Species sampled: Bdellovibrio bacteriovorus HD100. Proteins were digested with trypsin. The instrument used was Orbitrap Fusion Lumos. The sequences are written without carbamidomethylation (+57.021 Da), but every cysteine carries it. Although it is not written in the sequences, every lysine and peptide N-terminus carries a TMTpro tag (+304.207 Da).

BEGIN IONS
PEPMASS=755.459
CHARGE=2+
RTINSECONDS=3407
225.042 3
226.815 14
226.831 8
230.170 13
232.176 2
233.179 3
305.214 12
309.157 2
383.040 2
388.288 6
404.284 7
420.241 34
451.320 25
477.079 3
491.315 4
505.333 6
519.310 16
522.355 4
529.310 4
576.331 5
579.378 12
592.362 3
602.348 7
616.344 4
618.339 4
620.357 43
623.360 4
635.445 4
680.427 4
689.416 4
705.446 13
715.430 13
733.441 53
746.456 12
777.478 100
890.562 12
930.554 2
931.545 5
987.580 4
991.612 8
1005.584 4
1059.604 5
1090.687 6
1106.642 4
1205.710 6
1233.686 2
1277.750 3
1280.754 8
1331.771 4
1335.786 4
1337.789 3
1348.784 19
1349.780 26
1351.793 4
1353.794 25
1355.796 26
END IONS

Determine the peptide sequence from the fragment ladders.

A precursor at m/z 755.459 with charge 2+ means a neutral mass of 1508.903 Da.

With water plus a proton (19.018) as the starting point, the y ladder from the C-terminus reads:
y1 451.320: +432.302 = K(+304.21)
y2 579.378: +128.058 = Q
y3 680.427: +101.049 = T
y4 777.478: +97.051 = P
y5 890.562: +113.084 = L/I
y6 991.612: +101.050 = T
y7 1090.687: +99.075 = V
Taking the last y ion from MH+ leaves 419.22 = D with the terminal +304.21

b ladder, starting at 1.007 for a proton, read from the N-terminus:
b1 420.241: +419.234 = D with the terminal +304.21
b2 519.310: +99.069 = V
b3 620.357: +101.047 = T
b4 733.441: +113.084 = L/I
b6 931.545: +198.104 = a gap that may be P + T (this step gives no order)
b7 1059.604: +128.059 = Q
Between the last b ion and the whole peptide (MH+ - H2O): 432.30 = K(+304.21)

The assignment is DVTLPTQK, and calculation gives its mass as 1508.906 Da. These steps cannot tell L from I.

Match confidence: 99%
Peak labels:
| m/z | ion |
|---|---|
| 305.214 | tag ion |
| 420.241 | b1 |
| 451.320 | y1 |
| 491.315 | a2 |
| 519.310 | b2 |
| 579.378 | y2 |
| 592.362 | a3 |
| 602.348 | b3-H2O |
| 620.357 | b3 |
| 680.427 | y3 |
| 705.446 | a4 |
| 715.430 | b4-H2O |
| 733.441 | b4 |
| 746.456 | p-H2O²⁺ |
| 777.478 | y4 |
| 890.562 | y5 |
| 931.545 | b6 |
| 991.612 | y6 |
| 1059.604 | b7 |
| 1090.687 | y7 |